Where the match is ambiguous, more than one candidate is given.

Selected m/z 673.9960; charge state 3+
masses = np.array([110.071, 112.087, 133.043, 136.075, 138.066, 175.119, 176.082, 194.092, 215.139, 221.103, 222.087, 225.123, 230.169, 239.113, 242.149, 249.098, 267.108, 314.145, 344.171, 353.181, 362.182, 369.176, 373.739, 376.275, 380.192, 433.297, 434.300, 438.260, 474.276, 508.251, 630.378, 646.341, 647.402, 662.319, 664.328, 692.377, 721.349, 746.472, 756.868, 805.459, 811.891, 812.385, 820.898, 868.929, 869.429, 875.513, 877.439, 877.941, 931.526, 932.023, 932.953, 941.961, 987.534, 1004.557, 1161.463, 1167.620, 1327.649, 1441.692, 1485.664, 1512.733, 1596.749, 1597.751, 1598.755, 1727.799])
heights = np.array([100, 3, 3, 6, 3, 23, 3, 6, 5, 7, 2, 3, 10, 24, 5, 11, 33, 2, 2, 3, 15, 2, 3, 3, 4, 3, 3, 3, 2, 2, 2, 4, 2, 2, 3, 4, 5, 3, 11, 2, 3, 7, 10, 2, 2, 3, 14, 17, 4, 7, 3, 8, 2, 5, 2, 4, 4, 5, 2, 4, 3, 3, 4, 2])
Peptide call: HELQANC[Carbamidomethyl]YEEVK[TMT6plex]DR, probability 0.99
Molecular formula: C82[13C]4H135N24[15N]O29S | Mass error: -1.0 ppm | Explained intensity: 81% | Cleavages seen: 12 of 13 | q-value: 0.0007 | From protein: Cofilin-1 (Cfl1, P18760) | Location: 133-146 | Species: Mus musculus
Ions assigned: H immonium = 110.071, R-NH3 immonium = 112.087, C(cam) immonium = 133.043, Y immonium = 136.075, y_1 = 175.119, cleaved tag = 230.169, a_2 = 239.113, internal LQ = 242.149, b_2-H2O = 249.098, b_2 = 267.108, internal QAN = 314.145, b_3-H2O = 362.182, y_4(2+) = 373.739, b_3 = 380.192, y_5(2+) = 438.260, b_4 = 508.251, y_3-NH3 = 630.378, y_3 = 647.402, y_8(2+) = 664.328, y_9(2+) = 721.349, y_4 = 746.472, y_10(2+) = 756.868, y_11-H2O(2+) = 811.891, y_11-NH3(2+) = 812.385, y_11(2+) = 820.898, y_12-NH3(2+) = 868.929, y_12-NH3(2+) M+1 = 869.429, y_5 = 875.513, y_12(2+) = 877.439, y_12(2+) M+1 = 877.941, y_13-H2O(2+) = 932.953, y_13(2+) = 941.961, y_6-NH3 = 987.534, y_6 = 1004.557, y_7 = 1167.620, y_8 = 1327.649, y_9 = 1441.692, y_10 = 1512.733

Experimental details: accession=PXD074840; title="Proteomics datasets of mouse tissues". Sampled organism(s): Mus musculus. Recorded for this sample: strain: C57BL/6N; sex: male and female mixed in TMT set. Proteins were digested with trypsin. The spectra come from Orbitrap Exploris 240, and fragmentation was by HCD.